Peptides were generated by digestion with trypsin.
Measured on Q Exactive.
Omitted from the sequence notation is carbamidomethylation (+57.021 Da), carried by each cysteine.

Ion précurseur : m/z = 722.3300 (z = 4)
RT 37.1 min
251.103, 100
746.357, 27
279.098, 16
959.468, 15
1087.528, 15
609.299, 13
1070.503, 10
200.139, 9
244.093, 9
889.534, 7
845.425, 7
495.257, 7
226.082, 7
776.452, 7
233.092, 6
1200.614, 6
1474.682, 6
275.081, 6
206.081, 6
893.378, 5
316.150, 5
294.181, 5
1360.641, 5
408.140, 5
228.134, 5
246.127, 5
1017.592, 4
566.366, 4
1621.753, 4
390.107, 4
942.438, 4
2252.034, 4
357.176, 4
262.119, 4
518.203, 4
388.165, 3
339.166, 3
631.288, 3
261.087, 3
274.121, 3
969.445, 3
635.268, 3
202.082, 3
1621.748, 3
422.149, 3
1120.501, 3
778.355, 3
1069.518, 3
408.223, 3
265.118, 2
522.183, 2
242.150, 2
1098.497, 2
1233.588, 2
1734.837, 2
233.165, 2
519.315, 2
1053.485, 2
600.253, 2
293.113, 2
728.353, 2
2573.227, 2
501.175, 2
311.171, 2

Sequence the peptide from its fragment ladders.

The precursor has m/z 722.3300 and charge 4+, which gives a neutral mass of 2885.291 Da.

y series read C-terminus first; origin at water plus a proton (19.018):
y2 294.181: +275.163 = a gap (could be F + K, in either order)
y3 408.223: +114.042 = N
y4 495.257: +87.034 = S
y5 609.299: +114.042 = N
y6 746.357: +137.058 = H
y7 845.425: +99.068 = V
y8 959.468: +114.043 = N
y9 1087.528: +128.060 = Q
y10 1200.614: +113.086 = L/I
y11 1360.641: +160.027 = C(+57.02)
y12 1474.682: +114.041 = N
y13 1621.753: +147.071 = F
y14 1734.837: +113.084 = L/I
y 2252.034: +517.197 = a gap, left open
Subtracting the last y ion from MH+: 634.26 = a gap, left open

The b series is read from the N-terminus and starts from a proton (1.007):
b2 279.098: +278.091 = a gap (could be D + Y, or F + M, or M + M(+15.99), in either order)
b3 408.140: +129.042 = E
b4 522.183: +114.043 = N
b5 635.268: +113.085 = L/I

These steps get as far as <278.091>ENL<517.197>LFNCLQNVHNSN<275.163>, leaving the gaps open. L is written for L/I.

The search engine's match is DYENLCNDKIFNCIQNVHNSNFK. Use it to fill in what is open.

The gap of 278.091 is DY, calculated 278.090.
The gap of 517.197 is C[Carbamidomethyl]NDK, calculated 517.195.
The gap of 275.163 is FK, calculated 275.163.
Peptide mass: 2885.286 Da (calculated).

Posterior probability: 99%
Peak labels: 200.14 int. NL-CO | 202.08 int. NS | 226.08 int. EN-H2O | 228.13 int. NL | 242.15 int. IQ | 244.09 int. EN | 246.13 int. LC-CO | 251.10 a2 | 261.09 b2-H2O | 262.12 int. FN | 265.12 int. YE-CO | 274.12 int. LC | 275.08 int. CN | 279.10 b2 | 293.11 int. YE | 294.18 y2 | 339.17 int. ENL-H2O | 357.18 int. ENL | 388.17 int. NLC | 390.11 int. CND | 408.14 b3 | 408.22 y3 | 422.15 int. FNC | 495.26 y4 | 518.20 int. CNDK | 522.18 b4 | 609.30 y5 | 635.27 b5 | 728.35 y6-H2O | 746.36 y6 | 845.43 y7 | 942.44 y8-NH3 | 959.47 y8 | 1069.52 y9-H2O | 1070.50 y9-NH3 | 1087.53 y9 | 1200.61 y10 | 1360.64 y11 | 1474.68 y12 | 1621.75 y13 | 1734.84 y14 | 2252.03 y18